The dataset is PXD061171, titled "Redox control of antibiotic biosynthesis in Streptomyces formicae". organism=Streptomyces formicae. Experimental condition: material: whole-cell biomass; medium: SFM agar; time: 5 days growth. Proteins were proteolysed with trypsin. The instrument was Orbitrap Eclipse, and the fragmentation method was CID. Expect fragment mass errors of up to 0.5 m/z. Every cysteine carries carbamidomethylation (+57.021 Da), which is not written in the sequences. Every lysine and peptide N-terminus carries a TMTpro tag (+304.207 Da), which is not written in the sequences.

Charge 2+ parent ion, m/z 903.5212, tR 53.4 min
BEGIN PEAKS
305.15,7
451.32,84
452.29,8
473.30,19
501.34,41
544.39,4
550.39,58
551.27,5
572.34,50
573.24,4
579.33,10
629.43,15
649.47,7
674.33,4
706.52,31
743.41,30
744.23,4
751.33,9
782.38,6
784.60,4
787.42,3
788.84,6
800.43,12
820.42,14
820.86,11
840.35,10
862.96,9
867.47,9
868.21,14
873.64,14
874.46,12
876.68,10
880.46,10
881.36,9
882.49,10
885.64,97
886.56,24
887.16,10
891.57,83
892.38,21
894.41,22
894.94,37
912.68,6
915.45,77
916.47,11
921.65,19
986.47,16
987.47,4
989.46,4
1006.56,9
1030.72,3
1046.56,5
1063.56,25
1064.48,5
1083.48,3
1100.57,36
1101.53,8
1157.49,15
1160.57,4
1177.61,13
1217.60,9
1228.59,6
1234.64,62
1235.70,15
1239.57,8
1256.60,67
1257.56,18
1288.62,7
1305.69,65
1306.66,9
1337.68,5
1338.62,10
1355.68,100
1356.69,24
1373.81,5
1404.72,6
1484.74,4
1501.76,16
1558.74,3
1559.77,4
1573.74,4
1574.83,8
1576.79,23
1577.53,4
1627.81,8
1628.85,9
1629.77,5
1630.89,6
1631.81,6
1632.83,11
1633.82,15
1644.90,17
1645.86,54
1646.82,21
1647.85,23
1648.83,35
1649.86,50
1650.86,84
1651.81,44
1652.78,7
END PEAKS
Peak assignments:
451.32  y1 +K
550.39  y2 +V
649.47  y3 +V
706.52  y4 +G
820.42  y5 +N
891.57  y6 +A
1006.56  y7 +D
1063.56  y8 +G
1177.61  y9 +N
1234.64  y10 +G
1305.69  y11 +A
1404.72  y12 +V
501.34  b2 +PV
572.34  b3 +A
629.43  b4 +G
743.41  b5 +N
800.43  b6 +G
915.45  b7 +D
986.47  b8 +A
1100.57  b9 +N
1157.49  b10 +G
1256.60  b11 +V
1355.68  b12 +V
989.46  y7-NH3
1046.56  y8-NH3
1160.57  y9-NH3
1217.60  y10-NH3
1288.62  y11-NH3
782.38  b6-H2O
1083.48  b9-NH3
1239.57  b11-NH3
1337.68  b12-H2O
1338.62  b12-NH3
473.30  a2
544.39  a3
1228.59  a11
894.41  parent-H2O++
452.29  y1 iso1
551.27  y2 iso1
573.24  b3 iso1
744.23  b5 iso1
892.38  y6 iso1
916.47  b7 iso1
987.47  b8 iso1
1064.48  y8 iso1
1101.53  b9 iso1
1235.70  y10 iso1
1257.56  b11 iso1
1306.66  y11 iso1
1356.69  b12 iso1
Interpretation: PVAGNGDANGVVK
How sure: 0.99
Precursor error: -0.8 ppm
Share of listed intensity explained: 59%
Cleavages seen: 12 of 12
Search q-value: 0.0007
Protein: Peptidase M14 domain-containing protein (KY5_2482, A0A291Q6T9)
Location: 745-757
Species: Streptomyces formicae